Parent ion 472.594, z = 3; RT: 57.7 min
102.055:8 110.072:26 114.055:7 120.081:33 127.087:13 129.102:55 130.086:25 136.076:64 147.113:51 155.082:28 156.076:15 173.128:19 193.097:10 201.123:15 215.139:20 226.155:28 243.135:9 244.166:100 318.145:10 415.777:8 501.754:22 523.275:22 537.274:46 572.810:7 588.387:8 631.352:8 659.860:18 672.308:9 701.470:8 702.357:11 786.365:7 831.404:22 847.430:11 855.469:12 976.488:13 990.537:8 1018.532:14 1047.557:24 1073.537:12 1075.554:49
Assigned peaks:
Imm-E	102.055
a2	127.087
y1-H2O	129.102
y1-NH3	130.086
Imm-Y	136.076
y1	147.113
b2	155.082
int(TL)	215.139
y2-H2O	226.155
y2	244.166
b3	318.145
b9++	501.754
b10++	537.274
y11++	631.352
y12++	659.860
b10	1073.537
Candidate sequences:
1. PGYANTLREAVPK (0.99)
Formula: C63H102N18O19
Bond coverage: 7 of 12
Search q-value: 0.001
From protein: Solute carrier family 25 member 3 (Slc25a3, Q8VEM8)
Species: Mus musculus
Precursor neutral mass: 1414.760 Da
Cleavage: one end was not made by the enzyme
Stretches of unproven order: A4-E9

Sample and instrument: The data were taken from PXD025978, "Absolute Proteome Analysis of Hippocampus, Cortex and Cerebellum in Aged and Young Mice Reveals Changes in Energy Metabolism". Sample origin: Mus musculus. Sample conditions: strain: C57BL/10J; extract: SDS lysate, MED FASP LysC and trypsin digest. Digestion of the proteins employed trypsin. Peptides were fragmented with HCD and the spectra were recorded on Q Exactive HF.